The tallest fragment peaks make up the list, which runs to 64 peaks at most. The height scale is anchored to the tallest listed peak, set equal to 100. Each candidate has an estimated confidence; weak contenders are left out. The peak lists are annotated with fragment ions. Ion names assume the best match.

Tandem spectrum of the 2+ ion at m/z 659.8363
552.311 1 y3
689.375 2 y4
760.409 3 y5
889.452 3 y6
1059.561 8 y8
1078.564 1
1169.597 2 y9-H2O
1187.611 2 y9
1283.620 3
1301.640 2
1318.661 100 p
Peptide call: MQGLEAHK[hydroxyisobutyryl]YR 85% or none of these 15%
Modifications: hydroxyisobutyrylation on K8; Formula: C57H91N17O17S; From protein: Tricarboxylate transport protein, mitochondrial (Slc25a1, Q8JZU2); Location: 248-257; Organism: Mus musculus

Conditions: Organism(s): Mus musculus. The protease used was trypsin. MS used: timsTOF Pro. Peaks come from MaxQuant's processed lists, in which most multiply charged fragments are given as 1+.